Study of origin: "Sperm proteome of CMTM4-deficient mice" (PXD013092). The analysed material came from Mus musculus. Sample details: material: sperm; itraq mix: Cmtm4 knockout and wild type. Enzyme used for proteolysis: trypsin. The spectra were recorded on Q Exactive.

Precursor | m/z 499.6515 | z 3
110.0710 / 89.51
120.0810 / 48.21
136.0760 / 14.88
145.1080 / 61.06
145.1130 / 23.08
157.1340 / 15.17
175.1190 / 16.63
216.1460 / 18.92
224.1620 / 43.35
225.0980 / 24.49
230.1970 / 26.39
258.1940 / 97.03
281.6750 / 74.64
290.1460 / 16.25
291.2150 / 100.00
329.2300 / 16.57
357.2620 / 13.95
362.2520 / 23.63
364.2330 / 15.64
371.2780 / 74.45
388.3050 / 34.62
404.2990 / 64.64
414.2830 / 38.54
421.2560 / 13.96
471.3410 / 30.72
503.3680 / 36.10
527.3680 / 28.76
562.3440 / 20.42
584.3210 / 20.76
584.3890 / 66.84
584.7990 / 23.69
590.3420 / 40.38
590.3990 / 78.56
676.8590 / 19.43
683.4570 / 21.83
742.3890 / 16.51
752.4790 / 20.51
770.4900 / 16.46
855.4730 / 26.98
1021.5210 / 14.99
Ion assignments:
Imm-H 110.0710
cleaved tag 145.1080
SH internal 225.0980
a1 230.1970
b1 258.1940
y1 291.2150
b2 357.2620
y5++ 364.2330
y2 404.2990
b3 414.2830
y3 503.3680
b4 527.3680
b5 584.3890
y4 590.3990
b6 683.4570
b7-H2O 752.4790
b7 770.4900
Best hit: (+144.10)-LVGLGVSHSVLK(+144.10) [99%]
Explained intensity: 55%; Backbone bonds with an ion: 11 of 11; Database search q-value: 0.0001; Organism: Mus musculus; Stretches of unproven order: none